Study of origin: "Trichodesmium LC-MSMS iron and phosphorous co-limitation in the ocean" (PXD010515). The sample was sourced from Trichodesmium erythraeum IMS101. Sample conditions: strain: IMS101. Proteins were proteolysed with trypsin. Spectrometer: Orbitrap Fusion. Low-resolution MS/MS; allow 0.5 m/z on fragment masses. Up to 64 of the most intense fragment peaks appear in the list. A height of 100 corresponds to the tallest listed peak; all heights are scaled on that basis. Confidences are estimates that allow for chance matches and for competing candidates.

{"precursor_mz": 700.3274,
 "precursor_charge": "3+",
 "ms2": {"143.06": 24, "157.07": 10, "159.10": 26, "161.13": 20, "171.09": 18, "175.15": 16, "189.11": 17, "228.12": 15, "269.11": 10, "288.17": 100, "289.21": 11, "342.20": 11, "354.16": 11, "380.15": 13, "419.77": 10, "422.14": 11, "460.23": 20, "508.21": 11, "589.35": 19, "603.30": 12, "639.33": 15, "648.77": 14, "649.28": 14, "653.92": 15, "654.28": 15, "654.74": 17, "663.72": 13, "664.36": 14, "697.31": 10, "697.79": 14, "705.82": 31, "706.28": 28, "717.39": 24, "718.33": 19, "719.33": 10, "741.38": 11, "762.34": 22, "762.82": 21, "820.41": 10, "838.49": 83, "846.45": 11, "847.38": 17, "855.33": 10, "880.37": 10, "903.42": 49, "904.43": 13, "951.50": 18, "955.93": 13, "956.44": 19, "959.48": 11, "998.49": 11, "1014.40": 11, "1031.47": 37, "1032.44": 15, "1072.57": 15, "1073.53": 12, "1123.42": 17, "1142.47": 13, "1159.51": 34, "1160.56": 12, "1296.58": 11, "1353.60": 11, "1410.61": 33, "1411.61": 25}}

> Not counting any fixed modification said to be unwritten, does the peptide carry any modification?
No, none to report.

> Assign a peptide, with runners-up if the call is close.
STGGSWIGGHQQWQEGDLR, confident

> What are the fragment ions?
157.07 -> y1-H2O, 159.10 -> imm. W, 161.13 -> a2, 171.09 -> b2-H2O, 175.15 -> y1, 189.11 -> b2, 228.12 -> b3-H2O, 288.17 -> y2, 460.23 -> y4, 589.35 -> y5, 649.28 -> y10²⁺, 705.82 -> y12²⁺, 717.39 -> y6, 762.34 -> y13²⁺, 820.41 -> b15²⁺, 855.33 -> y14²⁺, 903.42 -> y7, 904.43 -> y7+i, 956.44 -> y17²⁺, 1014.40 -> y8-NH3, 1031.47 -> y8, 1032.44 -> y8+i, 1142.47 -> y9-NH3, 1159.51 -> y9, 1160.56 -> y9+i, 1296.58 -> y10, 1353.60 -> y11, 1410.61 -> y12, 1411.61 -> y12+i